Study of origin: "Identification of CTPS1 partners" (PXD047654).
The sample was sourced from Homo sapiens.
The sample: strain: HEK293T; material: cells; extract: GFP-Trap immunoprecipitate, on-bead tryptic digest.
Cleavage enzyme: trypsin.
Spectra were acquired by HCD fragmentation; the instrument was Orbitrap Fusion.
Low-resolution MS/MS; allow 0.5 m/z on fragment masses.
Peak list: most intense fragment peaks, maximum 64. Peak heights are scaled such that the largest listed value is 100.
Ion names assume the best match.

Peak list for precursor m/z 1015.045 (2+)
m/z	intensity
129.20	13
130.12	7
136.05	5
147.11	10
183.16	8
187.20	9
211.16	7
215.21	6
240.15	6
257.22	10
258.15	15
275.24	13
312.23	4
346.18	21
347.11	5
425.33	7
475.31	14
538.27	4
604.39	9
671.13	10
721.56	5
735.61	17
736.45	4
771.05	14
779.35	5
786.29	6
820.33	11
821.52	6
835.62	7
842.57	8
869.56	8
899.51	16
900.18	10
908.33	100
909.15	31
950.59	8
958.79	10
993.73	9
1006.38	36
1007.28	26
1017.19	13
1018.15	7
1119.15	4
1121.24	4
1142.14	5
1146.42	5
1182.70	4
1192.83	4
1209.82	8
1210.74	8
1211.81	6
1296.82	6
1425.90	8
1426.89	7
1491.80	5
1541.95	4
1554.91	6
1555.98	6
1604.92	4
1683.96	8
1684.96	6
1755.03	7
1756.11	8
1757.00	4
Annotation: 147.11: y1 +K; 275.24: y2 +Q; 346.18: y3 +A; 475.31: y4 +E; 604.39: y5 +E; 820.33: y7 +SE; 1491.80: y13; 1604.92: y14 +L; 908.33: y16 2+ +PL; 958.79: y17 2+ +T; 215.21: b2 +LT; 312.23: b3 +P; 425.33: b4 +L; 538.27: b5 +L; 1209.82: b11; 1296.82: b12 +S; 1425.90: b13 +E; 1554.91: b14 +E; 1683.96: b15 +E; 842.57: b15 2+; 1755.03: b16 +A; 129.20: y1-H2O; 257.22: y2-H2O; 258.15: y2-NH3; 1192.83: b11-NH3; 187.20: a2; 1006.38: p-H2O 2+; 821.52: y7 iso1; 1210.74: b11 iso1; 1426.89: b13 iso1; 1555.98: b14 iso1; 1684.96: b15 iso1; 1756.11: b16 iso1
Sequence: LTPLLSVRESLSEEEAQK
Chance of being right: 99%
Elemental formula: C87H149N23O32; Backbone bonds with an ion: 12 of 17; Protein: Serrate RNA effector molecule homolog (SRRT, Q9BXP5); Protein positions: 670-687; Organism: Homo sapiens; Neutral mass: 2028.075 Da; Order not shown by the fragments: S6-L11